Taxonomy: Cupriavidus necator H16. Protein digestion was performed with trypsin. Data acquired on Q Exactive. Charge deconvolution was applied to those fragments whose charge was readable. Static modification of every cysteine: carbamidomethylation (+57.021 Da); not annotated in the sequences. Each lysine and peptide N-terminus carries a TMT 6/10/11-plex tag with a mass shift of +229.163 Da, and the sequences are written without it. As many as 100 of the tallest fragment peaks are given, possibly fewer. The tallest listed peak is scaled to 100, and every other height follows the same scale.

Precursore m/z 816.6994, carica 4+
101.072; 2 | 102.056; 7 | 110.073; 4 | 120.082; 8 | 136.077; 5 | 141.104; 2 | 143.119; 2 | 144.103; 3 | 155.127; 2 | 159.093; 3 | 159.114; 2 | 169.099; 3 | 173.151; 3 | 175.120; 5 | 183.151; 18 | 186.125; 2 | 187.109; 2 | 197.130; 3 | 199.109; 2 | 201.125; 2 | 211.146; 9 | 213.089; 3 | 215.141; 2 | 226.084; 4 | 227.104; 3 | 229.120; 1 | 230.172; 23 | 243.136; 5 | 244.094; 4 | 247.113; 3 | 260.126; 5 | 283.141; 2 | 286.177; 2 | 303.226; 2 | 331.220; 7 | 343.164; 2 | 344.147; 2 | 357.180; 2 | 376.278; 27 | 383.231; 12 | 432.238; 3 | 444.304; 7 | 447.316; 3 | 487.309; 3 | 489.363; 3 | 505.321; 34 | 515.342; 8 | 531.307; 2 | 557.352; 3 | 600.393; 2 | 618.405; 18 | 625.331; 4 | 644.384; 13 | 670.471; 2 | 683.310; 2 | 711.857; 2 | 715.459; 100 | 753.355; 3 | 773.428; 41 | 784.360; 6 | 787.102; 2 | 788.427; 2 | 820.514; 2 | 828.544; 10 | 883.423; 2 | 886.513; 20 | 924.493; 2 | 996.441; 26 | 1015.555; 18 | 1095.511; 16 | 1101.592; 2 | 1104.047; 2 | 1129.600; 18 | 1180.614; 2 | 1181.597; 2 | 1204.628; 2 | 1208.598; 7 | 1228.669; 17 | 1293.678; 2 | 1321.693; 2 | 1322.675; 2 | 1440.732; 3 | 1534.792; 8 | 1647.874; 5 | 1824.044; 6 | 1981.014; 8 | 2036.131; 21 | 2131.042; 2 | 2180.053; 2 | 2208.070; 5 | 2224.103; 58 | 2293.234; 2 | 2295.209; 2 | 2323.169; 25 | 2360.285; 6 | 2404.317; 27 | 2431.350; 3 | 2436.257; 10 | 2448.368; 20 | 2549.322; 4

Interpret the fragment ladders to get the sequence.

With m/z 816.6994 and charge 4+, the precursor has a neutral mass of 3262.768 Da.

The y ladder begins at 19.018 (water plus a proton) and is read from the C-terminus:
y1 376.278: +357.260 = K(+229.16)
y2 505.321: +129.043 = E
y3 618.405: +113.084 = L/I
y4 715.459: +97.054 = P
y5 828.544: +113.085 = L/I
y 1824.044: +995.500 = unidentified residues
y 2036.131: +212.087 = possibly D + P (order not shown)
Subtracting the last y ion from MH+: 1227.64 = unidentified residues

b ions in order from the N-terminus, measured from a proton (1.007):
b1 331.220: +330.213 = T with the terminal +229.16
b2 444.304: +113.084 = L/I
b3 515.342: +71.038 = A
b4 644.384: +129.042 = E
b5 773.428: +129.044 = E
b6 886.513: +113.085 = L/I
b7 1015.555: +129.042 = E
b8 1129.600: +114.045 = N
b9 1228.669: +99.069 = V
b 1981.014: +752.345 = unidentified residues
b 2224.103: +243.089 = possibly D + Q, or E + N, or G + W (order not shown)
b 2323.169: +99.066 = V
b 2436.257: +113.088 = L/I
b 2549.322: +113.065 = L/I

The complement of y 1824.044 lies 540.27 from b 1981.014: unidentified residues

Result: TLAEELENV<gap 212.087><gap 540.27><gap 243.089>VLLPLEK, incomplete where a mass is shown. L is written for L/I.

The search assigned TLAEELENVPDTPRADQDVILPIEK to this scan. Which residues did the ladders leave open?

- PD: calculated 212.080, observed 212.087
- TPRAD: calculated 540.266, observed 540.27
- QD: calculated 243.086, observed 243.089
Calculated mass 3262.770 Da; observed 3262.768 Da.

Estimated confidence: 0.99
Ions assigned: {"imm. Q": 101.072, "imm. E": 102.056, "internal LP-CO": 183.151, "internal VP": 197.130, "internal TP": 199.109, "internal LP": 211.146, "internal PD": 213.089, "internal EL-CO": 215.141, "internal EN-H2O": 226.084, "tag ion": 230.172, "internal EL": 243.136, "internal EN": 244.094, "a_1": 303.226, "b_1": 331.220, "internal ENV": 343.164, "internal LEN": 357.180, "y_1": 376.278, "b_2": 444.304, "y_2-H2O": 487.309, "y_2": 505.321, "b_3": 515.342, "y_3-H2O": 600.393, "y_3": 618.405, "b_4": 644.384, "internal PRADQD": 683.310, "y_4": 715.459, "b_5": 773.428, "y_5": 828.544, "b_6": 886.513, "b_15-H2O^2": 924.493, "b_7": 1015.555, "b_18-NH3^2": 1104.047, "b_8": 1129.600, "b_9": 1228.669, "y_14": 1824.044, "b_16": 1981.014, "y_16": 2036.131, "b_18": 2224.103, "b_19": 2323.169, "y_19-H2O": 2360.285, "b_20": 2436.257, "b_21": 2549.322}